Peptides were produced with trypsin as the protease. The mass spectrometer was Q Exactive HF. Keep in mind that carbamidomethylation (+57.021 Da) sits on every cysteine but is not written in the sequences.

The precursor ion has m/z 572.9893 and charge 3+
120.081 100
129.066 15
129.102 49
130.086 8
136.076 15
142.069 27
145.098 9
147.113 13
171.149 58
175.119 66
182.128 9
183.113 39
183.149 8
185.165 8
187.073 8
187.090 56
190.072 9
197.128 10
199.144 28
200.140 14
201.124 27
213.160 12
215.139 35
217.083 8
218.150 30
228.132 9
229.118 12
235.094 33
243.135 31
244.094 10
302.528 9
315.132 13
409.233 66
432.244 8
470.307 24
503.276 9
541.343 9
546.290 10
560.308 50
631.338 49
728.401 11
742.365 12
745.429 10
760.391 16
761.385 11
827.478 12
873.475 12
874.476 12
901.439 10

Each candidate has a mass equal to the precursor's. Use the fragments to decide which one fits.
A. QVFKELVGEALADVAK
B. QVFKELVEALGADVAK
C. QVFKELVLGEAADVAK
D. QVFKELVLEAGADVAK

D, i.e. QVFKELVLEAGADVAK. Series b and y, matched ions: 7 for A, 8 for B, 8 for C and 10 for D.

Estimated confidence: 0.99
Fragment annotation: 120.081 is Imm-F; 129.102 is y1-H2O; 130.086 is y1-NH3; 147.113 is y1; 200.140 is a2; 201.124 is y2-NH3; 218.150 is y2; 228.132 is b2; 243.135 is y5-H2O^2; 244.094 is internal-GAD; 315.132 is internal-AGAD; 432.244 is y4; 503.276 is y5; 560.308 is y6; 631.338 is y7; 728.401 is b6-NH3; 742.365 is y8-H2O; 745.429 is b6; 760.391 is y8; 827.478 is b7-NH3; 873.475 is y9; 874.476 is y9 isotope